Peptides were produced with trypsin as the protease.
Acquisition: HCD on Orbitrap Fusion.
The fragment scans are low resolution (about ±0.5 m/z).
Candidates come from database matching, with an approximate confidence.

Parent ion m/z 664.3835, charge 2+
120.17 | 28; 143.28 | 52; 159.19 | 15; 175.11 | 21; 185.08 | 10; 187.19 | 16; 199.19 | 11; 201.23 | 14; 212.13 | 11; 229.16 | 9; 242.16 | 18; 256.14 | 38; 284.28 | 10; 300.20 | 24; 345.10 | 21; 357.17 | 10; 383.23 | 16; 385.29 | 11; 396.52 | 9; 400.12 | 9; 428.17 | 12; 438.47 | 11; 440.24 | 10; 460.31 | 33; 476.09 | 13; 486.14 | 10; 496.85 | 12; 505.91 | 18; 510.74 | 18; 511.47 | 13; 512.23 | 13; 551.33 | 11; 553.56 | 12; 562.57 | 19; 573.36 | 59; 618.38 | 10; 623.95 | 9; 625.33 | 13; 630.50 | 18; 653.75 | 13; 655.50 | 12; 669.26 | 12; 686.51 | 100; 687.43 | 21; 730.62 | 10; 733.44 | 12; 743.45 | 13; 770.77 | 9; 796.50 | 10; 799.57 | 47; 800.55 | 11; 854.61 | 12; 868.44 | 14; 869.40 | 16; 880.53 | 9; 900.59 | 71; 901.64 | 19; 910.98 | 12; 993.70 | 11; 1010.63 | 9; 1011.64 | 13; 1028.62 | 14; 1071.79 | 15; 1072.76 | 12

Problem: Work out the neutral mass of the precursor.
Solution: With 1.00728 as the proton mass, (m/z − 1.00728) × 2 = 1326.752 Da.

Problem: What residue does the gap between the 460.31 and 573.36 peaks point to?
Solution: Gap: 113.05 | Match: leucine or isoleucine (L/I) | Residue mass: 113.08

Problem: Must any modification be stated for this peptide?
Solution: No, none to report.

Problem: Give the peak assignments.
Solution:
| m/z | ion |
|---|---|
| 686.51 | y6 |
| 900.59 | y8 |
| 573.36 | y5 |
| 799.57 | y7 |
| 256.14 | y2-H2O |
| 460.31 | y4 |
| 300.20 | b3 |
| 175.11 | y1 |
| 687.43 | y6+i |
| 901.64 | y8+i |
| 187.19 | b2 |
| 159.19 | a2 |
| 1028.62 | y9 |
| 625.33 | b6-NH3 |
| 1011.64 | y9-NH3 |
| 655.50 | precursor-H2O²⁺ |
| 428.17 | b4 |
| 800.55 | y7+i |
| 1010.63 | y9-H2O |

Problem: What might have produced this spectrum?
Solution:
1) ADLQTILLDAVR, very high

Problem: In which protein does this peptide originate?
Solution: FAD-dependent monooxygenase (KEC54_12480, A0AAX3WLA3), residues 108 to 119; number of other genes with the same peptide: 1.

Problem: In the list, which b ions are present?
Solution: b2, b3 and b4.

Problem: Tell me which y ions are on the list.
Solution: y1, y4, y5, y6, y7, y8 and y9.

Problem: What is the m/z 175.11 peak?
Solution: m/z 175.11 represents y1, namely the last residue (R), charge 1+.